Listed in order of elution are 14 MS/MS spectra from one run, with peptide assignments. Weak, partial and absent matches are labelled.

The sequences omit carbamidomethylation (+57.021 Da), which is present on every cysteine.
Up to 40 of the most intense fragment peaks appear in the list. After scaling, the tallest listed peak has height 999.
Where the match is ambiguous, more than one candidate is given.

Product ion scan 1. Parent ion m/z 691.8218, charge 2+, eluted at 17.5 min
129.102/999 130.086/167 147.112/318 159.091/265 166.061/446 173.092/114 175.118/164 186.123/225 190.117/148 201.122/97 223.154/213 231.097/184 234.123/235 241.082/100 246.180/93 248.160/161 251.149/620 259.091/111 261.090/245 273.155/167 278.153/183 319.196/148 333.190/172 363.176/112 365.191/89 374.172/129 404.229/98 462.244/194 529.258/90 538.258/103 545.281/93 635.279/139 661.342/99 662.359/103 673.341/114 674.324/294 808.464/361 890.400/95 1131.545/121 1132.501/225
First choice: IHNQNN[+0.9840]EQAWK - weak, 50% / IHNQN[+0.9840]NEQAWK - weak, 45%
The peaks do not settle the modification site.
Peak annotations, taking the likeliest candidate:
129.102 y1-H2O
130.086 y1-NH3
147.112 y1
159.091 immonium W
223.154 a2
251.149 b2
333.190 y2
365.191 b3
404.229 y3
635.279 y10^2
890.400 y7
1132.501 y9

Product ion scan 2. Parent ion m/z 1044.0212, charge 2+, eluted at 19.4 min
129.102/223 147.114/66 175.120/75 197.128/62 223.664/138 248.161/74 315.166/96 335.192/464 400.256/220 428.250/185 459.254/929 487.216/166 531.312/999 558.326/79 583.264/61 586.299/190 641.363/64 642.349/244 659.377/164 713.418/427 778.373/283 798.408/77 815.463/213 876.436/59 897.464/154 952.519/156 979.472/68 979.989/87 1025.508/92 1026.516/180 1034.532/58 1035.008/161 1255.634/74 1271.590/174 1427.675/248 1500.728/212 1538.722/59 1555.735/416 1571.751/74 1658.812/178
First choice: KGEISAGSTSSEHGVQPVSTK via the M+1 peak - very strong, 99%
Modifications: none | Explained intensity: 67% | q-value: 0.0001
Peak annotations:
129.102 y1-H2O
147.114 y1
197.128 internal PV
248.161 y2
315.166 b3
335.192 y3
400.256 a4
428.250 b4
531.312 y5
641.363 y6-H2O
642.349 y6-NH3
659.377 y6
778.373 b16^2
815.463 y8
876.436 b18^2
952.519 y9
979.472 y20^2
1034.532 p-H2O^2
1035.008 p-NH3^2
1255.634 y12
1271.590 b13
1427.675 b15
1500.728 y15
1538.722 b16-NH3
1555.735 b16
1571.751 y16
1658.812 y17

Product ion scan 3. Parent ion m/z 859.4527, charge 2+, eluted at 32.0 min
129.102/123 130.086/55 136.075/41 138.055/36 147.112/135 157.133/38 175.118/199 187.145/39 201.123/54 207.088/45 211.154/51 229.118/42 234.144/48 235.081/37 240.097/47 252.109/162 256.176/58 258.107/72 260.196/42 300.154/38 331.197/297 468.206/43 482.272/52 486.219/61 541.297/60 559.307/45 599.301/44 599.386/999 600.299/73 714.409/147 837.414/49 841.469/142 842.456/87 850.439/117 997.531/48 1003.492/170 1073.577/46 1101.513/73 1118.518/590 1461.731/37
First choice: RVPEHTPADDPTLLR via the M+1 peak - strong, 90%
Modifications: none | Explained intensity: 53% | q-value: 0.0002
Peak annotations:
175.118 y1
256.176 b2
482.272 b4
599.386 y5
714.409 y6
850.439 p-NH3^2
997.531 y9
1003.492 b9
1118.518 b10
1461.731 y13

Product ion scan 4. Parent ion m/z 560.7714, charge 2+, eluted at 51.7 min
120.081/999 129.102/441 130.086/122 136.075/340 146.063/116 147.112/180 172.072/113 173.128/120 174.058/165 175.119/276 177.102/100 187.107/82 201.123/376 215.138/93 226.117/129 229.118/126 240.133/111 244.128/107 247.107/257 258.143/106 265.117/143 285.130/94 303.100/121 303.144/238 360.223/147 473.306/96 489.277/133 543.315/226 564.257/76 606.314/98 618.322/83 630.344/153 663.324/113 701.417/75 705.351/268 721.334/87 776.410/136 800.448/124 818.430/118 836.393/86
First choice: VDDKVNFHF - moderate, 65%
Peak annotations:
120.081 immonium F
187.107 a2
303.144 y2
564.257 y4
663.324 y5

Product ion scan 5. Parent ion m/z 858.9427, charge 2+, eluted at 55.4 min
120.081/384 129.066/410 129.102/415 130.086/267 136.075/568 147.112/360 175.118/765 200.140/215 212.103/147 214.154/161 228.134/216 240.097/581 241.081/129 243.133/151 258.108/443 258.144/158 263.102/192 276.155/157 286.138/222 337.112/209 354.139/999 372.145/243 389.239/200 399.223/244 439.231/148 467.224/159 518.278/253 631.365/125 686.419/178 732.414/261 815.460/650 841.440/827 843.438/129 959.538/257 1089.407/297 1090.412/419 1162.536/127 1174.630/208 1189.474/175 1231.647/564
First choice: EQNLGSQVQTLELEK via the M+1 peak - very strong, 99%
Modifications: none | Explained intensity: 50% | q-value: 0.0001
Peak annotations:
129.102 y1-H2O
130.086 y1-NH3
147.112 y1
200.140 internal NL-CO
228.134 internal NL
240.097 b2-H2O
241.081 b2-NH3
243.133 internal LE
258.108 b2
258.144 y2-H2O
276.155 y2
354.139 b3-H2O
389.239 y3
467.224 b4-H2O
518.278 y4
631.365 y5
732.414 y6
843.438 y7-NH3
959.538 y8
1174.630 y10
1231.647 y11

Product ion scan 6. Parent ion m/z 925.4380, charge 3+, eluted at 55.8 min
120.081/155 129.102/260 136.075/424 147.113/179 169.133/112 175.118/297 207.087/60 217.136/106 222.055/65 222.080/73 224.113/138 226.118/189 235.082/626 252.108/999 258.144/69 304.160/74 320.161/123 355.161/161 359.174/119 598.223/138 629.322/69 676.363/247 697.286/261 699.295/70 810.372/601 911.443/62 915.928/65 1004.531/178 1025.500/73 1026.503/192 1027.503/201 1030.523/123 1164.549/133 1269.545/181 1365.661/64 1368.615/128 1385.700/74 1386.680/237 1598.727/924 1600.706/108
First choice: SGNSHDVLPQESQENFSQISSNIQK via the M+1 peak - strong, 90%
Modifications: none | Explained intensity: 28% | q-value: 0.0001
Peak annotations:
120.081 immonium F
129.102 y1-H2O
147.113 y1
258.144 y2-NH3
355.161 internal PQE
598.223 b6
676.363 y6
697.286 b7
699.295 internal PQESQE
810.372 b8
1004.531 y9

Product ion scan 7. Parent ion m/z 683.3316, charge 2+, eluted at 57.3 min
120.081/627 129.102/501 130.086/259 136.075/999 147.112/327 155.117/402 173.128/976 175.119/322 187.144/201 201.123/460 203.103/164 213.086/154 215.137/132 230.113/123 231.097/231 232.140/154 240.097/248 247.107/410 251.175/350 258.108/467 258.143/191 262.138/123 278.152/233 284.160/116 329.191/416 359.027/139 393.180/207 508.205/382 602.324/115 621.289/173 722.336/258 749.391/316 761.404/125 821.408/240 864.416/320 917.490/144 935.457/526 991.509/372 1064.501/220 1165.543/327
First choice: SLTEADFQELGR - very strong, 99%
Modifications: none | Explained intensity: 36% | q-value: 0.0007
Peak annotations:
120.081 immonium F
173.128 a2
175.119 y1
201.123 b2
232.140 y2
284.160 b3-H2O
602.324 y5
749.391 y6
864.416 y7
935.457 y8
1064.501 y9
1165.543 y10

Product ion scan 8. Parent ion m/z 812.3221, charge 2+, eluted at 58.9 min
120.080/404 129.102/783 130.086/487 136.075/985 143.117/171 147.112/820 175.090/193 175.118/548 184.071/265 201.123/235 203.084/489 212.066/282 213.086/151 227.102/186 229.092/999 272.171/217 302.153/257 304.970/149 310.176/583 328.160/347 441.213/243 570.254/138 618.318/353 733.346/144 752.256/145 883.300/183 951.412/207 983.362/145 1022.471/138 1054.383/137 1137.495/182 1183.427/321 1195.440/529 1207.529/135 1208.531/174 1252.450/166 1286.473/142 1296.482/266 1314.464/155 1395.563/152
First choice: NNVTPDMMEEMYK plus a sodium ion in place of a proton (+21.982 Da), site not determined - strong, 90%
Peak annotations:
129.102 y1-H2O
130.086 y1-NH3
136.075 immonium Y
147.112 y1
201.123 internal VT
212.066 b2-NH3
213.086 internal PD
229.092 b2
310.176 y2
328.160 b3
441.213 y3
570.254 y4
983.362 y7
1054.383 b9
1183.427 b10
1195.440 y9
1286.473 a11
1296.482 y10
1314.464 b11
1395.563 y11

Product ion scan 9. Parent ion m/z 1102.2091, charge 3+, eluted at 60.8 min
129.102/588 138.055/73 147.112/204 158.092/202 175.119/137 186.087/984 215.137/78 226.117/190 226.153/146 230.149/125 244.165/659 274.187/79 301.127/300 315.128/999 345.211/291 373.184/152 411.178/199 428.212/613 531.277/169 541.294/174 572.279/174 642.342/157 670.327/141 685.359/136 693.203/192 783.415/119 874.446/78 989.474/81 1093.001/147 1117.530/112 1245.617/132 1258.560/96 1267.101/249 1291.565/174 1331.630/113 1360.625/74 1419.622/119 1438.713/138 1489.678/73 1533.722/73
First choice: NAEILTKPQFQAIQCAEDKQDETLGETPK via the M+2 peak - strong, 95%
Modifications: only the fixed ones | Explained intensity: 76% | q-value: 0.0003
Peak annotations:
129.102 y1-H2O
147.112 y1
158.092 a2
186.087 b2
215.137 internal LT
226.117 internal PQ
226.153 y2-H2O
230.149 internal TK
244.165 y2
315.128 b3
345.211 y3
373.184 internal PQF
428.212 b4
531.277 y5
541.294 b5
572.279 internal PQFQA
642.342 b6
685.359 internal PQFQAI
783.415 b14-NH3^2
874.446 y8
989.474 y9
1117.530 y10
1245.617 y11
1267.101 y22^2

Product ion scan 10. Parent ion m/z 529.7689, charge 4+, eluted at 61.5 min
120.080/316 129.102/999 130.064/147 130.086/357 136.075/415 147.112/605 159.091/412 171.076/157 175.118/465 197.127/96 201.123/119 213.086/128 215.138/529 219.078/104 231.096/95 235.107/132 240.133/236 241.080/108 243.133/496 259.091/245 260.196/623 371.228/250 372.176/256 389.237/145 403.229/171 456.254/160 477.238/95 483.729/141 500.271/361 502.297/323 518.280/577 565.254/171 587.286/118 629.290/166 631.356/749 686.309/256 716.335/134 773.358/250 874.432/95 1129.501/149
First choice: IEKEEAEHYQNLLEELK via the M+1 peak - very strong, 99%
Modifications: none | Explained intensity: 61% | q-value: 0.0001
Peak annotations:
129.102 y1-H2O
130.086 y1-NH3
136.075 immonium Y
147.112 y1
215.138 a2
231.096 internal EE-CO
241.080 internal EE-H2O
243.133 b2
259.091 internal EE
260.196 y2
371.228 b3
372.176 internal LEE
389.237 y3
483.729 b8^2
500.271 b4
518.280 y4
565.254 b9^2
629.290 b10^2
686.309 b11^2
1129.501 b9

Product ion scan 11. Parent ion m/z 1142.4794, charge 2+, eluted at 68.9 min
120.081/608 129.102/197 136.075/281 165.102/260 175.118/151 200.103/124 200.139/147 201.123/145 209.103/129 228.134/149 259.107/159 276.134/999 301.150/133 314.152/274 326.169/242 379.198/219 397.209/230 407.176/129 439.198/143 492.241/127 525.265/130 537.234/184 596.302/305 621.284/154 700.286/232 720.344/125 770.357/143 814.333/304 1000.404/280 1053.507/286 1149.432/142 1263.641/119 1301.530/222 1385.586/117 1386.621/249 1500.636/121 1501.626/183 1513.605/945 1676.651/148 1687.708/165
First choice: FQMSLYPDATEGENYGDMSK via the M+1 peak - strong, 90%
Modifications: none | Explained intensity: 53% | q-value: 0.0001
Peak annotations:
120.081 immonium F
129.102 y1-H2O
136.075 immonium Y
201.123 internal SL
259.107 b2-NH3
276.134 b2
407.176 b3
537.234 y5
700.286 y6
770.357 b6
814.333 y7
1000.404 y9
1301.530 y12
1513.605 y14
1676.651 y15

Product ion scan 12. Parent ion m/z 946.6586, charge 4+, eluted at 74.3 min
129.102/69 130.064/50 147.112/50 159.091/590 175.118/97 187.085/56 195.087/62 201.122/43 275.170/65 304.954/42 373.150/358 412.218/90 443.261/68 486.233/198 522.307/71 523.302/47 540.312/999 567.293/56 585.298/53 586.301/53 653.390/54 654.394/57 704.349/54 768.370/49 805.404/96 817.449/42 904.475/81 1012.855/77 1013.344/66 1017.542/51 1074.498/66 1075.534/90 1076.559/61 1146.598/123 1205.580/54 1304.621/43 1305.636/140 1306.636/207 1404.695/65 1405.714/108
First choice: HGS[+79.9663]YDSLASDHSGQEDEEWLSQVEIVTHTGPHR - very weak, 30% / HGSYDS[+79.9663]LASDHSGQEDEEWLSQVEIVTHTGPHR - very weak, 25% / HGSY[+79.9663]DSLASDHSGQEDEEWLSQVEIVTHTGPHR - very weak, 10% / HGSYDSLAS[+79.9663]DHSGQEDEEWLSQVEIVTHTGPHR - very weak, 10%
The peaks do not settle the modification site.
Peak annotations, taking the likeliest candidate:
159.091 immonium W
175.118 y1
195.087 b2
567.293 y5
704.349 y6
805.404 y7
904.475 y8
1012.855 b18^2
1017.542 y9
1146.598 y10

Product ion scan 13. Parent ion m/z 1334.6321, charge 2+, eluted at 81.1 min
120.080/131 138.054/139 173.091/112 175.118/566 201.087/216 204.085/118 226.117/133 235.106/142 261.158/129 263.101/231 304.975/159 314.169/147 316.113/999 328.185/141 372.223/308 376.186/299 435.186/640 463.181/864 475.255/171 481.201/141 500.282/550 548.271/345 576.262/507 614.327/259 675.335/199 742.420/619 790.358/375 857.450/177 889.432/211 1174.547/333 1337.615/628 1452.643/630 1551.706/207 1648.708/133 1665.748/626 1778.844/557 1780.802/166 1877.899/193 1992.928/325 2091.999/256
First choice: AEDFIVDVINVDYGMEDKNPIDR via the M+1 peak - very strong, 99%
Modifications: none | Explained intensity: 91% | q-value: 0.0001
Peak annotations:
120.080 immonium F
173.091 a2
175.118 y1
201.087 b2
235.106 internal DF-CO
261.158 internal FI
263.101 internal DF
314.169 internal VDV
316.113 b3
328.185 internal IVD
376.186 internal DFI
435.186 a4
463.181 b4
475.255 internal DFIV
500.282 y4
548.271 a5
576.262 b5
614.327 y5
675.335 b6
742.420 y6
790.358 b7
857.450 y7
889.432 b8
1174.547 y10
1337.615 y11
1452.643 y12
1551.706 y13
1648.708 y14-NH3
1665.748 y14
1778.844 y15
1877.899 y16
1992.928 y17
2091.999 y18

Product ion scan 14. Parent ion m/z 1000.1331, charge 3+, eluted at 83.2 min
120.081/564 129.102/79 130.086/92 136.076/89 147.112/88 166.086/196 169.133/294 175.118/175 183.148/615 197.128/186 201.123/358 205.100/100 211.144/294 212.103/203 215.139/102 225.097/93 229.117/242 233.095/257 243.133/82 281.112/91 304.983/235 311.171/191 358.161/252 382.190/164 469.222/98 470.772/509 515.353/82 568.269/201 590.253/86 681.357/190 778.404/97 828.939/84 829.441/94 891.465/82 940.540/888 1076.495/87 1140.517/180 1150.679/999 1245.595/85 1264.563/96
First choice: TMLEDLGMDDEGDDDPVPLPNVN[+0.9840]AAILK - very weak, 30% / TMLEDLGMDDEGDDDPVPLPN[+0.9840]VNAAILK - very weak, 30%
The peaks do not settle the modification site.
Peak annotations, taking the likeliest candidate:
129.102 y1-H2O
130.086 y1-NH3
147.112 y1
205.100 a2
233.095 b2
311.171 internal PNV
358.161 internal LED
470.772 y9^2
515.353 y5
568.269 internal PNVN[+0.9840]AA
590.253 b5
940.540 y9
1150.679 y11

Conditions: Source species: Mus musculus. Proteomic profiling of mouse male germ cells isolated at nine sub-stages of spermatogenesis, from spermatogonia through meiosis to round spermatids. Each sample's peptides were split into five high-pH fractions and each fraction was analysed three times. The sample: material: male germ cells; fraction: fraction 1. The protein sample was treated with trypsin for digestion. The instrument was Q Exactive HF, and the fragmentation method was HCD.